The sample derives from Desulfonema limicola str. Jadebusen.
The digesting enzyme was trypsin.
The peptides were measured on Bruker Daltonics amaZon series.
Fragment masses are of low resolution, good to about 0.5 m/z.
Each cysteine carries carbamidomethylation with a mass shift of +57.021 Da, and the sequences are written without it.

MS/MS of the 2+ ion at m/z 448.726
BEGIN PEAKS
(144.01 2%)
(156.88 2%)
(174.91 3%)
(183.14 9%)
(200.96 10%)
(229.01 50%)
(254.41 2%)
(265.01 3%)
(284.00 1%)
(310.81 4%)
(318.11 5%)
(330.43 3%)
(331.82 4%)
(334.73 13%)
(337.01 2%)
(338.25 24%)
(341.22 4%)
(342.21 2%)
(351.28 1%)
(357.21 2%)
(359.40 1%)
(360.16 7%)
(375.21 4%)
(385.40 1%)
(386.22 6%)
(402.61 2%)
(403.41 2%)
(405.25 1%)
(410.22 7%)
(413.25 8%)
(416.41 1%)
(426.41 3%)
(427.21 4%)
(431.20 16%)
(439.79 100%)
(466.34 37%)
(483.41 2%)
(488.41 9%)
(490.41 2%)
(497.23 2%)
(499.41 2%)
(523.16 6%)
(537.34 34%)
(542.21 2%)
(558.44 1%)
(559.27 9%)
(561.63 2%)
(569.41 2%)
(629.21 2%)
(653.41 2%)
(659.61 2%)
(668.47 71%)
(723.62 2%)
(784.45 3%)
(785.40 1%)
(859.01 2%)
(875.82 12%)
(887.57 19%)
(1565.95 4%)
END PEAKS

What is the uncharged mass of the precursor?
895.437 Da. Working: subtract the proton mass 1.00728 from the m/z, then multiply by 2.

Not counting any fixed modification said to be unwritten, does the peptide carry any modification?
Nope.

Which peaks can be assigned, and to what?
338.25 y2
466.34 y3
537.34 y4
668.47 y5
334.73 y5 2+
229.01 b2
360.16 b3
431.20 b4
559.27 b5
413.25 b4-H2O
200.96 a2
439.79 p-H2O 2+

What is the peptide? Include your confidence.
LDMAQYR [99%]

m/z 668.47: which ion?
mz=668.47; ion=y5; description=the last 5 residues (MAQYR), charge 1+

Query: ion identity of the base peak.
That peak, m/z 439.79, is p-H2O 2+: the whole peptide after loss of water.

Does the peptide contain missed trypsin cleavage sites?
No site was missed.

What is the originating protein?
ATP synthase subunit alpha (atpA, A0A975GEX2), residues 384 to 390.